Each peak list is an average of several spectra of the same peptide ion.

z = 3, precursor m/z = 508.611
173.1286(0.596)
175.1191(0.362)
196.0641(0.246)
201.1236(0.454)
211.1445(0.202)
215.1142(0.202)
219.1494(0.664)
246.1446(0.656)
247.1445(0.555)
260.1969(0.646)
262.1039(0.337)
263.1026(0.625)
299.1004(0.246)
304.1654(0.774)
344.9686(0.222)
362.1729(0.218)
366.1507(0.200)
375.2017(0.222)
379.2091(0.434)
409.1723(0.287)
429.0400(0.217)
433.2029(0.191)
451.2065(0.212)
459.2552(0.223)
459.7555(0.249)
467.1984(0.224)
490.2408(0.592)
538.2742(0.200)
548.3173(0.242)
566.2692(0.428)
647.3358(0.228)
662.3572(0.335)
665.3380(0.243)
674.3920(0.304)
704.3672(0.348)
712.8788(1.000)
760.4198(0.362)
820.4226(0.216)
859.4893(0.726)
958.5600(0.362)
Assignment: VTNNHVVDNATVIK
Certainty: 0.99
Elemental formula: C65H110N20O22 | Monoisotopic mass: 1522.8104 Da | Backbone bonds with an ion: 7 of 13 | From protein: Periplasmic serine endoprotease DegP (degP, P0C0V0) | Protein's organism: Escherichia coli
Annotation:
260.1969 → y2 +IK
760.4198 → y7
859.4893 → y8 +V
958.5600 → y9 +V
548.3173 → y10++ +H
662.3572 → y12++ +NN
712.8788 → y13++ +T
201.1236 → b2 +VT
566.2692 → b5 +NNH
665.3380 → b6 +V
704.3672 → y13-NH3++
173.1286 → a2
538.2742 → a5
366.1507 → int(NNH)
467.1984 → int(TNNH)

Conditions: Source organism: Escherichia coli. Fragmentation by HCD.